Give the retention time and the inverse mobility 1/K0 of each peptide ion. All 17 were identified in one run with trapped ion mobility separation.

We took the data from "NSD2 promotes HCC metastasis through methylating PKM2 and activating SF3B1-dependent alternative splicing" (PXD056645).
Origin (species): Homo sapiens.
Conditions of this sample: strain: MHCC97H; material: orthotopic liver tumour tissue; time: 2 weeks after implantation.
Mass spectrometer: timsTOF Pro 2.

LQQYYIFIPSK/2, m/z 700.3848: 46.9 min, 1/K0 0.993
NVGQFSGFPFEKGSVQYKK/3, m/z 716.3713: 35.5 min, 1/K0 0.902
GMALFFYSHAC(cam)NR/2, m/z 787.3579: 39.7 min, 1/K0 1.092
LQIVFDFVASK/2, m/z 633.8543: 53.4 min, 1/K0 0.928
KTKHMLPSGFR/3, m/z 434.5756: 11.8 min, 1/K0 0.799
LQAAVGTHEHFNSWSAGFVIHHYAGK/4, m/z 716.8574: 33.9 min, 1/K0 0.972
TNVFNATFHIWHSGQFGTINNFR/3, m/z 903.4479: 50.2 min, 1/K0 1.050
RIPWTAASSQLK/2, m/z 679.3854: 27.2 min, 1/K0 0.974
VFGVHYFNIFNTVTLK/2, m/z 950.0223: 54.9 min, 1/K0 1.201
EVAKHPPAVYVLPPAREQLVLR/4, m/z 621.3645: 36.7 min, 1/K0 0.957
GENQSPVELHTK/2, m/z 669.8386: 16.8 min, 1/K0 0.957
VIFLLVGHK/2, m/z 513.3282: 41.2 min, 1/K0 0.870
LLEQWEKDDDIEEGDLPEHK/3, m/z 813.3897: 33.7 min, 1/K0 1.012
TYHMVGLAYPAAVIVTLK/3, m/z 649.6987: 53.1 min, 1/K0 0.966
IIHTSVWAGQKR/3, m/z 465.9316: 16.6 min, 1/K0 0.803
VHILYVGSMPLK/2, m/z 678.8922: 40.1 min, 1/K0 0.996
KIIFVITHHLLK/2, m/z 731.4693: 32.6 min, 1/K0 1.041